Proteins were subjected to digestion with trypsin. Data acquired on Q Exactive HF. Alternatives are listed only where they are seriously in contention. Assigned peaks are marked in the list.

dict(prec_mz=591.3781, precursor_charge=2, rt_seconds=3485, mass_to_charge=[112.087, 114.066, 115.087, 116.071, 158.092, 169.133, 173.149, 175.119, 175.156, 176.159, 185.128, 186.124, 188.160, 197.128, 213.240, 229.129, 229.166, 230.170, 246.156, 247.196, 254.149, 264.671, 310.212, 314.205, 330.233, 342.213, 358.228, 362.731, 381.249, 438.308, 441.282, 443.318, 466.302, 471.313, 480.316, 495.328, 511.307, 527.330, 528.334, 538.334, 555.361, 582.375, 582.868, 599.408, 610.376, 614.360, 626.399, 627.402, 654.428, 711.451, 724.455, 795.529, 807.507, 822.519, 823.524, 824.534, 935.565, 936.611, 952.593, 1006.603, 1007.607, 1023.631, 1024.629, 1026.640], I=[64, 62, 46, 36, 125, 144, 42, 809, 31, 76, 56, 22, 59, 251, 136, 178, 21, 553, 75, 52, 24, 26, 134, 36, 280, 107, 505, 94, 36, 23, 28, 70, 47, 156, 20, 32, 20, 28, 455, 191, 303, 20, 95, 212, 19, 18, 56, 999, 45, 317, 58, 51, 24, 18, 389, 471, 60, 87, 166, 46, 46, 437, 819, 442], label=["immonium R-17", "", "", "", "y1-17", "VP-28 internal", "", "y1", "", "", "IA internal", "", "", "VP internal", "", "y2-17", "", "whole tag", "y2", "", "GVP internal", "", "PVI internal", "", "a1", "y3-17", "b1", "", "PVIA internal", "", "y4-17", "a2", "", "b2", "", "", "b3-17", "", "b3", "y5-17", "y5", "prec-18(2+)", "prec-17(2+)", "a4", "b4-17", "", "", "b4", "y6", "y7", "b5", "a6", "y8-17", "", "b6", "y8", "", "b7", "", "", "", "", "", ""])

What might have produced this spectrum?
[+229.1629]-QLGVPVIAR [almost certain, 99%]

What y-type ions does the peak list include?
y1, y2, y5, y6, y7 and y8.

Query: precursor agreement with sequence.
theoretical_mz=591.3820; error=-6.6 ppm.

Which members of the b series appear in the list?
b1, b2, b3, b4, b5, b6 and b7.

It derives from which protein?
Titin (TTN, A0A5F5PKC5), residues 26271 to 26279.